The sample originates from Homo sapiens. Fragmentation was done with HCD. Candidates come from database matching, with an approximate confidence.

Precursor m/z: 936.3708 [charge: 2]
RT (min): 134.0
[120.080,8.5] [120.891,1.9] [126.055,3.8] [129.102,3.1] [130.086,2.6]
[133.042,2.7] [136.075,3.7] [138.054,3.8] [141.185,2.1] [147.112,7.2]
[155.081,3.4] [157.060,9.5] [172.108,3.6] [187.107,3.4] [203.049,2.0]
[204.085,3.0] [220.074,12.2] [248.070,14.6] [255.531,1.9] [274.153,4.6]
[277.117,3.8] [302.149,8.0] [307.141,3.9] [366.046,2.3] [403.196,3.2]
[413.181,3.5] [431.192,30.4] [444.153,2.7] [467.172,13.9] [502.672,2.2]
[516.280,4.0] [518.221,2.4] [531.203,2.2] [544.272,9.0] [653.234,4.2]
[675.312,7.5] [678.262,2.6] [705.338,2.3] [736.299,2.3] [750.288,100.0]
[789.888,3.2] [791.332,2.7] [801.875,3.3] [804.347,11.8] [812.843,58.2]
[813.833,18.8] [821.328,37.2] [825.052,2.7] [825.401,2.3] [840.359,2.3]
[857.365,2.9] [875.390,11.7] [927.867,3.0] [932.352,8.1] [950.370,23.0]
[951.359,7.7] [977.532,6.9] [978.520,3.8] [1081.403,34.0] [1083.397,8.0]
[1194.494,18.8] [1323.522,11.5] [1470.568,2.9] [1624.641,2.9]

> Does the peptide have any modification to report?
Yes. To be listed: carbamidomethylation on C1, carbamidomethylation on C14 and carbamidomethylation on C15.

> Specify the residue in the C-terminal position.
Lysine, written K.

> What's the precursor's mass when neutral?
The neutral mass is 1870.727 Da, from (m/z − 1.00728) × 2.

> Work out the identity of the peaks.
147.11	y1+ +K
307.14	y2+ +C[+57.0215]
467.17	y3+ +C[+57.0215]
653.23	y5+ +GE
750.29	y6+ +P
821.33	y7+ +A
950.37	y8+ +E
1081.40	y9+ +M
1194.49	y10+ +L
1323.52	y11+ +E
812.84	y14++ +PGF
248.07	b2+ +C[+57.0215]S
678.26	b6+
791.33	b7+ +L
129.10	y1-H2O+
130.09	y1-NH3+
932.35	y8-H2O+
531.20	b5-H2O+
133.04	a1+
220.07	a2+
927.87	prec-NH3++
155.08	internal-PG
277.12	internal-FE
302.15	internal-PGF
431.19	internal-PGFE
444.15	internal-PGEC[+57.0215]
544.27	internal-PGFEL
675.31	internal-PGFELM
120.08	imm. F

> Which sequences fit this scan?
{"C[+57.0215]SPGFELMEAPGEC[+57.0215]C[+57.0215]K": 0.99}

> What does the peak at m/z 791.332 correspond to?
That peak, m/z 791.332, is b7+: the first 7 residues (CSPGFEL), charge 1+.

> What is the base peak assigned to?
m/z 750.288 is due to y6+, that is, the last 6 residues (PGECCK), charge 1+.

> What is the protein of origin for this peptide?
Mucin-2 (MUC2, Q02817), residues 5083 to 5098.